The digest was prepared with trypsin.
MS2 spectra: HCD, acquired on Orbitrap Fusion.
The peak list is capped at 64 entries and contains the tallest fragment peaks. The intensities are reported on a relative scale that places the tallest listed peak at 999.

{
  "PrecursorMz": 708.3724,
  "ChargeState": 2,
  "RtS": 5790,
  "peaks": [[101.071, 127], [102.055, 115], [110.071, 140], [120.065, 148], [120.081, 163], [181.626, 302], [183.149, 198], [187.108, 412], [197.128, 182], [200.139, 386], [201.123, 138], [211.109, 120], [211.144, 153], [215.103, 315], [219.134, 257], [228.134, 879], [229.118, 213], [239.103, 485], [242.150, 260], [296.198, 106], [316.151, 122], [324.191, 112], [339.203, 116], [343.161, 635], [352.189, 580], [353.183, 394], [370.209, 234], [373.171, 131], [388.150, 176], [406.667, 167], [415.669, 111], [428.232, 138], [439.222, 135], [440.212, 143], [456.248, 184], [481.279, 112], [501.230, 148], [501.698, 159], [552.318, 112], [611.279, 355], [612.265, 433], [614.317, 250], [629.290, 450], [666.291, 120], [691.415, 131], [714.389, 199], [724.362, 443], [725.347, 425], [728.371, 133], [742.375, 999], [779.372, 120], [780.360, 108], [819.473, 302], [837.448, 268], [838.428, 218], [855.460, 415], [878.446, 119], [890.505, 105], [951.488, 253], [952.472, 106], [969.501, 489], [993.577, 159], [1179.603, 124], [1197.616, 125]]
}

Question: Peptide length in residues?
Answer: Residue count: 13.

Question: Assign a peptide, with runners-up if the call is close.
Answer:
1) QLQSGDIINIDVT 0.99

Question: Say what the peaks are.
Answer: 120.065 is y_1, 219.134 is y_2, 242.150 is b_2, 370.209 is b_3, 629.290 is b_6, 742.375 is b_7, 855.460 is b_8, 969.501 is b_9, 1197.616 is b_11, 102.055 is y_1-H2O, 201.123 is y_2-H2O, 316.151 is y_3-H2O, 353.183 is b_3-NH3, 440.212 is b_4-NH3, 611.279 is b_6-H2O, 612.265 is b_6-NH3, 724.362 is b_7-H2O, 725.347 is b_7-NH3, 837.448 is b_8-H2O, 838.428 is b_8-NH3, 951.488 is b_9-H2O, 952.472 is b_9-NH3, 1179.603 is b_11-H2O, 101.071 is a_1, 187.108 is int. DV-CO, 200.139 is int. IN-CO, 215.103 is int. DV, 228.134 is int. IN, 229.118 is int. DI, 343.161 is int. NID, 373.171 is int. SGDI, 388.150 is int. QSGD, 456.248 is int. DIIN

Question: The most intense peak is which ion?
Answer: Assignment for m/z 742.375: b_7, i.e. the first 7 residues (QLQSGDI), charge 1+.

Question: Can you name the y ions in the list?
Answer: y1 and y2.

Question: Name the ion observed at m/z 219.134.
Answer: mz=219.134; ion=y_2; description=the last 2 residues (VT), charge 1+